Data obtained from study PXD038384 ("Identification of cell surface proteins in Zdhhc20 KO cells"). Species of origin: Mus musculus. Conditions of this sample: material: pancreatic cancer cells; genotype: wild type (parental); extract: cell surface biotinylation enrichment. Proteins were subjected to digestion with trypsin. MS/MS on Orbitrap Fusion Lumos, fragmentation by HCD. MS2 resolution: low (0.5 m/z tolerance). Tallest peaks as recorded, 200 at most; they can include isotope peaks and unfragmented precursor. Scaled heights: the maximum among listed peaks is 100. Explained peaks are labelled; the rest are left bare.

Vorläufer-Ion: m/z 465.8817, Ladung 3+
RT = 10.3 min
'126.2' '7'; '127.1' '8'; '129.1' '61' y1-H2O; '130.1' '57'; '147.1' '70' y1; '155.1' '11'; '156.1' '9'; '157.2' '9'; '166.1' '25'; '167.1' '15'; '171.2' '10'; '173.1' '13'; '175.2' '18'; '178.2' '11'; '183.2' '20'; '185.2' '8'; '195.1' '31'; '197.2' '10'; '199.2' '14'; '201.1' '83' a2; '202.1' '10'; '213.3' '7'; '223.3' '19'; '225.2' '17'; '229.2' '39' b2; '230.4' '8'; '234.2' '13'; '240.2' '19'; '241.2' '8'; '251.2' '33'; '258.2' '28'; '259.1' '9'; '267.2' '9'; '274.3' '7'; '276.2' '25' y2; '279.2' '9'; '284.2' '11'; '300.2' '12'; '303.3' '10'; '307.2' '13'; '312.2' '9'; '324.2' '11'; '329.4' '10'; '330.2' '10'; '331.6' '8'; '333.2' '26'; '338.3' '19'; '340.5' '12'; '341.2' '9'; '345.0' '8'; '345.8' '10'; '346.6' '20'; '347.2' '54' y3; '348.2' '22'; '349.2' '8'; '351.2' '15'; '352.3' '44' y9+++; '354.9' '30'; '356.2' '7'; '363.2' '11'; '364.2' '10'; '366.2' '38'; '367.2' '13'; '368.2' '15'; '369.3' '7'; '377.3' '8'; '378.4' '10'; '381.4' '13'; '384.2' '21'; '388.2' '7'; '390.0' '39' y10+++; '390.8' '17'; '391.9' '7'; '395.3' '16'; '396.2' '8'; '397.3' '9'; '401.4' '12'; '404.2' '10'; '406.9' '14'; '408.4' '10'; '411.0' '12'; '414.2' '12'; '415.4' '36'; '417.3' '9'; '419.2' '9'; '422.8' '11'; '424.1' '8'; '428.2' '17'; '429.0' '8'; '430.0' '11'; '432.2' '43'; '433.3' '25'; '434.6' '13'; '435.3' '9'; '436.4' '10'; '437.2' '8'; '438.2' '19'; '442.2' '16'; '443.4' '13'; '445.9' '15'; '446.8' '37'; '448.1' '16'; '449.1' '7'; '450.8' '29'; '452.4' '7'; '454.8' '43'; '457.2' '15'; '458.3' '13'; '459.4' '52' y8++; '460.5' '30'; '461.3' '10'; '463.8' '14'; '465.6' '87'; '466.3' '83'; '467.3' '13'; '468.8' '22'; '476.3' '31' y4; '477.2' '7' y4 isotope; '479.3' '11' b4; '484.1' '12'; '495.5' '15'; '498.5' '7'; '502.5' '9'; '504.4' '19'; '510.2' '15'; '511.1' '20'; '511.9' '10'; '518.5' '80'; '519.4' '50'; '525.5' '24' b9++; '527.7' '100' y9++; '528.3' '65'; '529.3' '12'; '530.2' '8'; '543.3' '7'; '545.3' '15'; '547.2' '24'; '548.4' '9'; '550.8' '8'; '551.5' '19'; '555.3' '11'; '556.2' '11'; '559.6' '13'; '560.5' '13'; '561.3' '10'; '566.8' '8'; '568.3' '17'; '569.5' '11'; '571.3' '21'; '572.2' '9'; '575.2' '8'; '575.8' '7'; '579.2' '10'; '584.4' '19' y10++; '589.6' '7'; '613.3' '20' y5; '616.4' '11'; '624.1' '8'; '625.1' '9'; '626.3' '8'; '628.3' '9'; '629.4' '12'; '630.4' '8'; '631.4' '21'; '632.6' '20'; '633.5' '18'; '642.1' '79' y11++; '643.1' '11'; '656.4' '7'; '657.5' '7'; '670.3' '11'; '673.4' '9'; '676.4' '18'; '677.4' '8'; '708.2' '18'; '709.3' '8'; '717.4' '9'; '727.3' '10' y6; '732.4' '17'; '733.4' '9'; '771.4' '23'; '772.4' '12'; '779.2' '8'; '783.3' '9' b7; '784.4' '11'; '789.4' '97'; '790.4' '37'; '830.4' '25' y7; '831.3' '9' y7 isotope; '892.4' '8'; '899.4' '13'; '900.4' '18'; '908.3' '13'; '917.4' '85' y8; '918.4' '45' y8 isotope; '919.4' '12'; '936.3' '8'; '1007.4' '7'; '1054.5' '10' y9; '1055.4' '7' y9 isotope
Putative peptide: IDIHSCNHEAEK (firm, 99%)
Elemental formula: C57H90N18O21S
Calculated monoisotopic mass: 1394.6249 Da
Precursor mass error: -1.1 ppm
Protein match: Insulin-like growth factor 1 receptor (Igf1r, Q60751)
Protein positions: 802-813
Observed mass: 1394.623 Da
Residues whose order the peaks leave open: none